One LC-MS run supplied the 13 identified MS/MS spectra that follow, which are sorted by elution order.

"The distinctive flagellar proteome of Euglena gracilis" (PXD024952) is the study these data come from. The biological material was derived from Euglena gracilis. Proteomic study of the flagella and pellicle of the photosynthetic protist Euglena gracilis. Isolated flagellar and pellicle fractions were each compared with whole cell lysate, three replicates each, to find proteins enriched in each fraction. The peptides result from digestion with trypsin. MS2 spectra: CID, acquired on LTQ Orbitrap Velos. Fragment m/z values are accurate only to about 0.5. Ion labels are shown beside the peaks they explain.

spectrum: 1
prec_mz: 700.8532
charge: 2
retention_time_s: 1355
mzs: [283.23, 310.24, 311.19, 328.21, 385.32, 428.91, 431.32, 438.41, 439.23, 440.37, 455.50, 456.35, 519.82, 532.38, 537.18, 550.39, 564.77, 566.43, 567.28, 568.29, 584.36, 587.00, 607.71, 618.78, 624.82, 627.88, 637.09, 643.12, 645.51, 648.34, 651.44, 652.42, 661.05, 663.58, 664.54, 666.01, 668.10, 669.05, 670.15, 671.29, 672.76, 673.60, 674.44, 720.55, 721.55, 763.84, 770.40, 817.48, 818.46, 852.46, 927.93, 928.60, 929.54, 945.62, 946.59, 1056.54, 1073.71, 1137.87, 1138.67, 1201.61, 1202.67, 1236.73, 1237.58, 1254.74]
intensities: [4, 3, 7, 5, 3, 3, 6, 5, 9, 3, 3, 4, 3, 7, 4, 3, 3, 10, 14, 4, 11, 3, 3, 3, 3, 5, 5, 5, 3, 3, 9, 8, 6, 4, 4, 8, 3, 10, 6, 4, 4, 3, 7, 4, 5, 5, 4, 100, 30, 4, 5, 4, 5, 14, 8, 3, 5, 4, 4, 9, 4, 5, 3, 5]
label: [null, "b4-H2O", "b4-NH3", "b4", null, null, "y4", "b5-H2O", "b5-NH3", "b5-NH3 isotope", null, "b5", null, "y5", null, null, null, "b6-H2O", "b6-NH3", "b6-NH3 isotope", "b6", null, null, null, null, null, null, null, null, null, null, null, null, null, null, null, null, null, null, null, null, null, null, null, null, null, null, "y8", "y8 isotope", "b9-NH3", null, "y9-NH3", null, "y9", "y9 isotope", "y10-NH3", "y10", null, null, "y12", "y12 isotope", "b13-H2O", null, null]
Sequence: QAGAQQPGMTGQVK [near certain]
Formula: C57H97N19O20S | Calculated mass: 1399.6878 Da | Precursor mass error: +2.9 ppm | Explained intensity: 61%

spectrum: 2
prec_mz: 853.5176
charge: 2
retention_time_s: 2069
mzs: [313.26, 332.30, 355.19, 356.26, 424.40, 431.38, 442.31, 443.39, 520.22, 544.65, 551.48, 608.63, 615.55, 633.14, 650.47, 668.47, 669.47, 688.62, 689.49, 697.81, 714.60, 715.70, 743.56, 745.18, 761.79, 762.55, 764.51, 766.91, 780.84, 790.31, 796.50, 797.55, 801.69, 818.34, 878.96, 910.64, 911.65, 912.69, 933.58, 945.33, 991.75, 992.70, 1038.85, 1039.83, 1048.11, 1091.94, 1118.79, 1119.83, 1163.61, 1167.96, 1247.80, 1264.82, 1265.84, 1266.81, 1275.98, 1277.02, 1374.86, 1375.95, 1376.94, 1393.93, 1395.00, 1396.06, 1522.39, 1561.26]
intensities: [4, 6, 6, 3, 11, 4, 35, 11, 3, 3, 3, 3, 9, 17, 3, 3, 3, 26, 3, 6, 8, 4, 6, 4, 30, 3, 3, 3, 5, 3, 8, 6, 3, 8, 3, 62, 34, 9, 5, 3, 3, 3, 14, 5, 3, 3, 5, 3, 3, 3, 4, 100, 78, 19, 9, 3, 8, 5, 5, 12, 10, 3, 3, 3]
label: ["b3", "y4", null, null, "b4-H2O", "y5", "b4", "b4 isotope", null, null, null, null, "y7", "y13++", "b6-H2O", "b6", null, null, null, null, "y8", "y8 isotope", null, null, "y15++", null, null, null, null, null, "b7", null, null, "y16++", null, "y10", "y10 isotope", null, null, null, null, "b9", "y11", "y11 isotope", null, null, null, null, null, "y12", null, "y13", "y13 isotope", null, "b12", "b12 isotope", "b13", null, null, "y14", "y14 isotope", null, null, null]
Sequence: ALKEPEKPVVAIVGGAK [near certain]
Formula: C78H136N20O22 | Calculated mass: 1705.0138 Da | Precursor mass error: +4.0 ppm | Explained intensity: 74% | Protein match: Phosphoglycerate kinase (PGKS, Q66PT2) | Position in protein: 191-207

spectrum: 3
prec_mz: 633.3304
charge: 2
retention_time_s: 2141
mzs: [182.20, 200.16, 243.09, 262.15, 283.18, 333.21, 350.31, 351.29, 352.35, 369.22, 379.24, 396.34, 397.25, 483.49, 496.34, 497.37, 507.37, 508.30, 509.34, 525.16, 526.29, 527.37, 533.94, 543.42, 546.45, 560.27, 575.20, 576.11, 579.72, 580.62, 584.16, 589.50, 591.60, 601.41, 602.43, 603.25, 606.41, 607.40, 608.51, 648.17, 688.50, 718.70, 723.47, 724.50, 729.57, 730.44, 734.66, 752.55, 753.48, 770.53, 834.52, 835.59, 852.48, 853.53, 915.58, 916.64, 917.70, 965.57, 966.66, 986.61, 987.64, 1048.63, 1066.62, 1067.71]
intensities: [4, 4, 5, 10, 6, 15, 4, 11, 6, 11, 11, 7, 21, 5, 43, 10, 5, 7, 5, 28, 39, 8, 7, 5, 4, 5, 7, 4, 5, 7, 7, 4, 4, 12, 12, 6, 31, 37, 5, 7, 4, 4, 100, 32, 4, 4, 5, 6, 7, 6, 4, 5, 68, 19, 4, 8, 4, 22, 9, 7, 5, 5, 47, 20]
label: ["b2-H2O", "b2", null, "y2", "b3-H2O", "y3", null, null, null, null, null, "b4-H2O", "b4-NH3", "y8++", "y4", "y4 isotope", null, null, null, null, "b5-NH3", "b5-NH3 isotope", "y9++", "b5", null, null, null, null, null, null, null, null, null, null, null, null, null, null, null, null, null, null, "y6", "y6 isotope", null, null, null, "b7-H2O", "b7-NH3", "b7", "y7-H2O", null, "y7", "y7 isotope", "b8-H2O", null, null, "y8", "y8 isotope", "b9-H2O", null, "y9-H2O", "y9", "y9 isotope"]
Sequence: QATLEVQYASR [near certain]
Formula: C54H88N16O19 | Calculated mass: 1264.6412 Da | Precursor mass error: +4.0 ppm | Explained intensity: 65% | Protein match: Polyadenylate-binding protein (PABP1D, A0AA51UD16) | Position in protein: 375-385

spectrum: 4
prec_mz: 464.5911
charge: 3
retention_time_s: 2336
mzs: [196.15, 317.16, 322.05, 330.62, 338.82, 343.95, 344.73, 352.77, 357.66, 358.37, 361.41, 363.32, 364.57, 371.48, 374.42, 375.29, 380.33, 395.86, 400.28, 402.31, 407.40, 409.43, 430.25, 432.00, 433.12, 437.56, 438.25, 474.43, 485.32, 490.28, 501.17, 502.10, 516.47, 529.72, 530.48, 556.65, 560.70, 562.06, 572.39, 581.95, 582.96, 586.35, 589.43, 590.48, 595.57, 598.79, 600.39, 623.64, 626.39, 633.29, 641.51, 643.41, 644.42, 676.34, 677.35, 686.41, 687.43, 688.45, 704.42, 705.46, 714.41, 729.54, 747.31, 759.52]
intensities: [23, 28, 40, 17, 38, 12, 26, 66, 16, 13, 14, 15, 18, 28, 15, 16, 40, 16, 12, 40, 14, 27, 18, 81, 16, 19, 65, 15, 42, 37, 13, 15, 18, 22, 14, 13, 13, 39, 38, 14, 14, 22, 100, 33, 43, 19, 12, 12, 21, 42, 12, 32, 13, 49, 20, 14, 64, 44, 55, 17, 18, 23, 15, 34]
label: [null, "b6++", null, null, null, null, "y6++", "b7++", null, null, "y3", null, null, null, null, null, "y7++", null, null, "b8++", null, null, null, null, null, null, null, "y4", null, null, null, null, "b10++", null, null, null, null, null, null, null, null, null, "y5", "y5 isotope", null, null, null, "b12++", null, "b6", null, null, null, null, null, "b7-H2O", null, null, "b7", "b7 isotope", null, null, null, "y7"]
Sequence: AHTPPEAVDLITK [near certain]
Formula: C62H102N16O20 | Calculated mass: 1390.7456 Da | Precursor mass error: +4.2 ppm | Explained intensity: 32% | Protein match: Protein kinase A (B5THA3) | Position in protein: 323-335

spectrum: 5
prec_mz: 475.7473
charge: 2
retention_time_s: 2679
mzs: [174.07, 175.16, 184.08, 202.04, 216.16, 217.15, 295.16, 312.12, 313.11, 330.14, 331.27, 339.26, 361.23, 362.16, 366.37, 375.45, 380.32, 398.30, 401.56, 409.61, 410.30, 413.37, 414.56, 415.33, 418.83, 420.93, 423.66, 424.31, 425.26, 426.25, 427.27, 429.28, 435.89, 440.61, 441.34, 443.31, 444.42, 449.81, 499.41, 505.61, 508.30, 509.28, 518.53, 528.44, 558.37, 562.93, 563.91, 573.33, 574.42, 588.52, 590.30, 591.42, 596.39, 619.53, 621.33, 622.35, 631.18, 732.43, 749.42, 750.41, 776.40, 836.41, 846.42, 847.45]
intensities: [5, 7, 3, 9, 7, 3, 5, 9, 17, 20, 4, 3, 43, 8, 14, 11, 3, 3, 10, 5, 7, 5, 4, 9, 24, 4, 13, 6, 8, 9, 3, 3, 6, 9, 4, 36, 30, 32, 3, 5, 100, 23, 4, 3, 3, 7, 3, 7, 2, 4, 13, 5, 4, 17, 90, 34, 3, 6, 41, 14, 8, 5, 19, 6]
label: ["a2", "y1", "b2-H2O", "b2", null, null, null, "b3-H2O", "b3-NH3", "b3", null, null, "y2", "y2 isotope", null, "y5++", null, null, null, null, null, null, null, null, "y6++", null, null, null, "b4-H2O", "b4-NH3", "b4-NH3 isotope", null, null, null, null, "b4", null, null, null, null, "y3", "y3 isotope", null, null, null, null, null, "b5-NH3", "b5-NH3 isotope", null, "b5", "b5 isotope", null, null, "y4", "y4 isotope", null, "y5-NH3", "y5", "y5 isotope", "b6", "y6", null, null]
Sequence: NSQLFWR [near certain]
Formula: C44H63N13O11 | Calculated mass: 949.4770 Da | Precursor mass error: +3.2 ppm | Explained intensity: 68% | Protein match: Pyruvate dehydrogenase [NADP(+)], mitochondrial (PNO, Q94IN5) | Position in protein: 1311-1317

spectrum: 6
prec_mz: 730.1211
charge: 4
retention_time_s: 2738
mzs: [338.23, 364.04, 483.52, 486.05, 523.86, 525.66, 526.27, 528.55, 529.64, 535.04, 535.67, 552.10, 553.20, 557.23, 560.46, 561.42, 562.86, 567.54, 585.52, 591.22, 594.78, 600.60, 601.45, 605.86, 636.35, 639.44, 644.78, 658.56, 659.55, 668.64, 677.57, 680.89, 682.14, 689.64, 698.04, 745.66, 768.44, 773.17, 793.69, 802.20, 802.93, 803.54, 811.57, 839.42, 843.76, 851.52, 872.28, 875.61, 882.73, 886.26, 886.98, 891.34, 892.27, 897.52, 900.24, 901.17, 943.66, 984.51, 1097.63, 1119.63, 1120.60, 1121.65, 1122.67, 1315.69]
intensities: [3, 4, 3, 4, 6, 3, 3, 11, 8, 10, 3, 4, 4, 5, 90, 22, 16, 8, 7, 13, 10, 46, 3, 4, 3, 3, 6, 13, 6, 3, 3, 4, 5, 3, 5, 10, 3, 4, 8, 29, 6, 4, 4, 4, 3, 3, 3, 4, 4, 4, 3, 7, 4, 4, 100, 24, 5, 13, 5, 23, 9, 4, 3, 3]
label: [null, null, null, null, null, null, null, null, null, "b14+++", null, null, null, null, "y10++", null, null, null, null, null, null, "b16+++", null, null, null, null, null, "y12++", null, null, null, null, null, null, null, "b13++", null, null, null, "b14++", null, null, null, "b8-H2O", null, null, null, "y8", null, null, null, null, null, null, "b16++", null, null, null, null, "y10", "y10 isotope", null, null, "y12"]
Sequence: HIANLHGNKDNFQLPVPM[Oxidation]C[Carbamidomethyl]NIINGGK [very likely]
Formula: C126H201N39O37S2 | Calculated mass: 2916.4487 Da | Precursor mass error: +2.3 ppm | Explained intensity: 53% | Protein match: phosphopyruvate hydratase (eno29, Q9LEK6) | Position in protein: 186-211

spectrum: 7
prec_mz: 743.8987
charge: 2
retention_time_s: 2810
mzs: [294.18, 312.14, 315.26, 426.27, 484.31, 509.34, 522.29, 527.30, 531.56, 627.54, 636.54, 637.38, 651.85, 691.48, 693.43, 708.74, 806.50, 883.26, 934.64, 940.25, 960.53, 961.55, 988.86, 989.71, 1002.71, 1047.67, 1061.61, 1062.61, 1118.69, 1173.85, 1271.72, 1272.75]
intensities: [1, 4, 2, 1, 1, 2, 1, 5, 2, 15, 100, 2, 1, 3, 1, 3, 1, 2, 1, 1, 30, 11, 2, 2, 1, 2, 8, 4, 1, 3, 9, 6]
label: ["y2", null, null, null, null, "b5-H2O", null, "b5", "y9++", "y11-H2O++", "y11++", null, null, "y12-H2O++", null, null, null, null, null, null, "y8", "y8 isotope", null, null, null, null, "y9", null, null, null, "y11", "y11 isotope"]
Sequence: SQPLTPAQQELFK [very likely]
Formula: C67H107N17O21 | Calculated mass: 1485.7827 Da | Precursor mass error: +0.1 ppm | Explained intensity: 84% | Protein match: cAMP-dependent protein kinase catalytic subunit (EPK2, Q9SXP9) | Position in protein: 317-329

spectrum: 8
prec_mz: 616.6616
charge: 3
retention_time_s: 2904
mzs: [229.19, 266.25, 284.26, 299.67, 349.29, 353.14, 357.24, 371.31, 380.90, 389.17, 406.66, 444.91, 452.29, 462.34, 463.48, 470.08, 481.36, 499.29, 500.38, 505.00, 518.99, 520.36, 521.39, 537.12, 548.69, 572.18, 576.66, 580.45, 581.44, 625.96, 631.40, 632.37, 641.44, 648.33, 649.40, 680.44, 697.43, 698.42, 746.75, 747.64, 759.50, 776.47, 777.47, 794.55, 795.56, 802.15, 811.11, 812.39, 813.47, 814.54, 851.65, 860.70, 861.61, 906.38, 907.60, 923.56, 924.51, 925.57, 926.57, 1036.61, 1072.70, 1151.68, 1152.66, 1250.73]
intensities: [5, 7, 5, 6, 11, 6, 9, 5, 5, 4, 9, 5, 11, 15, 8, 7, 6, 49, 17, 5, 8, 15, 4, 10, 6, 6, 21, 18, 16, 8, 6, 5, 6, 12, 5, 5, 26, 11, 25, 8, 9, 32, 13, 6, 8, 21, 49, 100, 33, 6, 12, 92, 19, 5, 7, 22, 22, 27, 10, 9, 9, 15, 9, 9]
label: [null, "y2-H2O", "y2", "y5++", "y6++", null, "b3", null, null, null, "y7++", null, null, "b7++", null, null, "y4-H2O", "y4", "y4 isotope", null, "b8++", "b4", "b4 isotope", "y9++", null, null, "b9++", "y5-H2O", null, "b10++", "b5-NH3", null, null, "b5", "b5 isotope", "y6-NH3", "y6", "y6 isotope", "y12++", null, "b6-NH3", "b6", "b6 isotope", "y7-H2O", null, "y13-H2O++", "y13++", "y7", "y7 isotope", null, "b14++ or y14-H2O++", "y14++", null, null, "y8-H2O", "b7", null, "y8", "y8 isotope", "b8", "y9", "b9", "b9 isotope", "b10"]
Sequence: KVEYQQFLDVVSQHK [near certain]
Formula: C84H130N22O25 | Calculated mass: 1846.9577 Da | Precursor mass error: +2.8 ppm | Explained intensity: 82% | Protein match: Paraflagellar rod protein PR40 (O81156) | Position in protein: 104-118

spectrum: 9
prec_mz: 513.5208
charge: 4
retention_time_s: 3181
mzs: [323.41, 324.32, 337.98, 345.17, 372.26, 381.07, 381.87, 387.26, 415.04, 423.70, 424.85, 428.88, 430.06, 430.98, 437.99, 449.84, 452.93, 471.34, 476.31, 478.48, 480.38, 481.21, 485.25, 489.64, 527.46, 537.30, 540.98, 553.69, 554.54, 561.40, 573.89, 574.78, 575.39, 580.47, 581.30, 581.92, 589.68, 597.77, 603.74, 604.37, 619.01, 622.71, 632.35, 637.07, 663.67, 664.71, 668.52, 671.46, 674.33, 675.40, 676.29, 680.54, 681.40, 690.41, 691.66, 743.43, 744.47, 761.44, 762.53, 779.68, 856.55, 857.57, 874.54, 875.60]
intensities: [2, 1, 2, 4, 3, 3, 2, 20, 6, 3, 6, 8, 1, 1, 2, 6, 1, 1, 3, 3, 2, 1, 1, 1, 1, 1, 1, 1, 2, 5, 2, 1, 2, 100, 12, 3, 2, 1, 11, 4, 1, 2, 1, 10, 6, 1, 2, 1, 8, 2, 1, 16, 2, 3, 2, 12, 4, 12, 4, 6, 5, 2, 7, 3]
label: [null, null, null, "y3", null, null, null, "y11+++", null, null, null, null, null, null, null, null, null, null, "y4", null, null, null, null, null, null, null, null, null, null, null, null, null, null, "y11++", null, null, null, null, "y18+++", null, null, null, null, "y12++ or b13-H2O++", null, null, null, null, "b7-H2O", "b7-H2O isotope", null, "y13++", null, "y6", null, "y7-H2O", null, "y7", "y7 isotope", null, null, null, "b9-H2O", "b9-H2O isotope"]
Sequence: ELAGHALSIFGGHADVMAVR [near certain]
Formula: C90H143N27O26S | Calculated mass: 2050.0418 Da | Precursor mass error: +6.0 ppm | Explained intensity: 62% | Protein match: Pyruvate dehydrogenase [NADP(+)], mitochondrial (PNO, Q94IN5) | Position in protein: 179-198

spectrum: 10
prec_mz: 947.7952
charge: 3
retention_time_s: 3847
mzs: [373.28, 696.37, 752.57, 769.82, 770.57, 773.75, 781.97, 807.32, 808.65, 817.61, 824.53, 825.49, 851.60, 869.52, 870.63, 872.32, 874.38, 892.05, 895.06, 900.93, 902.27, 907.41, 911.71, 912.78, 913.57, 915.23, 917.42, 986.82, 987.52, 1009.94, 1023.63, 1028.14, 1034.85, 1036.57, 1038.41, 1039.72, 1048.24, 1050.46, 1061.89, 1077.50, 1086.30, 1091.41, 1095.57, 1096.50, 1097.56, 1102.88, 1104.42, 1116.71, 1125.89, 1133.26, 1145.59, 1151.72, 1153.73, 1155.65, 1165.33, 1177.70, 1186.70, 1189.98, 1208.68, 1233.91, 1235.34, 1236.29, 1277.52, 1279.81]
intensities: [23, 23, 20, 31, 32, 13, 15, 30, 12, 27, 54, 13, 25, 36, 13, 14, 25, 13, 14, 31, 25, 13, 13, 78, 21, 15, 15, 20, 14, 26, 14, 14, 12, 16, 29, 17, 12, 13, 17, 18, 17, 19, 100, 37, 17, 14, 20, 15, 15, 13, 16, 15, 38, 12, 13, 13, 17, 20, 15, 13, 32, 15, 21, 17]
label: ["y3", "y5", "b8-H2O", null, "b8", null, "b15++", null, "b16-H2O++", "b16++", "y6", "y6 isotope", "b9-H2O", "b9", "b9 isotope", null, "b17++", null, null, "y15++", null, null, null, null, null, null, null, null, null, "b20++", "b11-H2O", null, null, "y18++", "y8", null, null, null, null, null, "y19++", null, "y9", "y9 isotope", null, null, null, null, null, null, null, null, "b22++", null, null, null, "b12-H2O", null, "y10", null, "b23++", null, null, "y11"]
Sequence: TIGSVNVVVATYNDEALGDVQC[Carbamidomethyl]YPEK [very likely]
Formula: C123H193N31O44S | Calculated mass: 2840.3538 Da | Precursor mass error: +3.5 ppm | Explained intensity: 51% | Protein match: Elongation factor 2 (EF2, Q9M655) | Position in protein: 148-173

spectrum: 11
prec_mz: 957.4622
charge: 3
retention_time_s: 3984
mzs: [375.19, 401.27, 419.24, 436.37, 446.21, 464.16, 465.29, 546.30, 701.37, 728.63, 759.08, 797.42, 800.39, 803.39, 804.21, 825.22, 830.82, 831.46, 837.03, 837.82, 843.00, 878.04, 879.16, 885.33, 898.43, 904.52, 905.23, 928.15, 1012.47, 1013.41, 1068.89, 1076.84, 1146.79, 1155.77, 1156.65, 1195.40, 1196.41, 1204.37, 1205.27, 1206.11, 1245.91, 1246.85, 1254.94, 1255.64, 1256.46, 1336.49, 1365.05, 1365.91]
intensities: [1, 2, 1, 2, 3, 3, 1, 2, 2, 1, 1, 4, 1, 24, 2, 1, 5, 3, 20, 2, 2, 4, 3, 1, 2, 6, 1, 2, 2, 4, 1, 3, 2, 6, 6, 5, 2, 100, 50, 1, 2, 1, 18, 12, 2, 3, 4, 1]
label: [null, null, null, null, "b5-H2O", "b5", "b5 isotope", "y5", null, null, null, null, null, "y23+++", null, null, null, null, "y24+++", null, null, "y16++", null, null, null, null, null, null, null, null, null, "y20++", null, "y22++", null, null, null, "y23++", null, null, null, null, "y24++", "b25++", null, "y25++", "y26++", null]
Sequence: AAGYTPGTQIGVALDC[Carbamidomethyl]ASSELFDEGGRK [very likely]
Formula: C122H192N34O44S | Calculated mass: 2869.3552 Da | Precursor mass error: +3.3 ppm | Explained intensity: 62% | Protein match: phosphopyruvate hydratase (eno29, Q9LEK6) | Position in protein: 284-311

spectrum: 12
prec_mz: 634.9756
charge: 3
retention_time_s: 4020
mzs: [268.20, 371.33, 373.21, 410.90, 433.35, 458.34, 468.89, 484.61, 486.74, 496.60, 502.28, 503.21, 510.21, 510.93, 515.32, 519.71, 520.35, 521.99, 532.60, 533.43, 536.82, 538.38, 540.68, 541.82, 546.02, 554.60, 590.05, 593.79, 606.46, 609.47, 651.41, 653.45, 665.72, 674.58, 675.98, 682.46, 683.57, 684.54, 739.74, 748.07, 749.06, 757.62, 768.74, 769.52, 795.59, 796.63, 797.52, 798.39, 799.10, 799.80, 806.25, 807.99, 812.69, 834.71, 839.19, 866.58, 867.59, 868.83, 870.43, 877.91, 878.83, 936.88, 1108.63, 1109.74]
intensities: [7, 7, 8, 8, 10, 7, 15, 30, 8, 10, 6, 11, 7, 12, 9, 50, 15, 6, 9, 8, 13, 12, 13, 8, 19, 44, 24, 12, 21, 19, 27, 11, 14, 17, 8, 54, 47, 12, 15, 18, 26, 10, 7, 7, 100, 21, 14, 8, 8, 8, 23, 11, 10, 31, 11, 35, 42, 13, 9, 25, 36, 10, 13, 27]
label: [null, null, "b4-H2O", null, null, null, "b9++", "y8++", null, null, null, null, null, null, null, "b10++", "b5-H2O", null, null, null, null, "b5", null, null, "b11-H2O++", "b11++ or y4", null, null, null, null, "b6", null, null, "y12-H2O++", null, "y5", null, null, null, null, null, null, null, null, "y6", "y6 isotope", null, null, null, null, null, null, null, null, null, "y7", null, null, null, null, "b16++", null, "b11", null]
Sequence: MSATFIGNNTAIQEMFK [very likely]
Formula: C83H131N21O26S2 | Calculated mass: 1901.9016 Da | Precursor mass error: +1.8 ppm | Explained intensity: 43%

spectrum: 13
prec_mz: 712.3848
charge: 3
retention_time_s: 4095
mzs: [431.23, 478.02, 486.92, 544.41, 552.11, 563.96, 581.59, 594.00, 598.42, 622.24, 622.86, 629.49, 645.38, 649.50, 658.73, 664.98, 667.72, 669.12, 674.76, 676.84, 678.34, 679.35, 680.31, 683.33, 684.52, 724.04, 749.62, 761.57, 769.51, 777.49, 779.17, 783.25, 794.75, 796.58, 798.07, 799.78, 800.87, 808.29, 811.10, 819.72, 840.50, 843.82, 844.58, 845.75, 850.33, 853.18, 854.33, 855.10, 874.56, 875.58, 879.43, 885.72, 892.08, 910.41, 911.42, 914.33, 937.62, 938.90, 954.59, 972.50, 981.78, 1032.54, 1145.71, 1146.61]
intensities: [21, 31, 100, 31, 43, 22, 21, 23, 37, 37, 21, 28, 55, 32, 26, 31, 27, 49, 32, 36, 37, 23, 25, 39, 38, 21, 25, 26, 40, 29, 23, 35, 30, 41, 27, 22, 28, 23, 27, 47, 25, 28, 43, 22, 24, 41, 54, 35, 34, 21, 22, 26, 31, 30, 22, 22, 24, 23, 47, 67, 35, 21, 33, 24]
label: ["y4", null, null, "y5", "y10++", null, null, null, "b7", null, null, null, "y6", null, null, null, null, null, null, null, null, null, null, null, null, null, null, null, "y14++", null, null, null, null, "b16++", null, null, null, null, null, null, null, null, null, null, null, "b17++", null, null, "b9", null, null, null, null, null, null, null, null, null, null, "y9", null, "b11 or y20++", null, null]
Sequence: AGIGLSVIYGTMPTETINAAR [very likely]
Formula: C93H155N25O30S | Calculated mass: 2134.1092 Da | Precursor mass error: +10.9 ppm | Explained intensity: 21%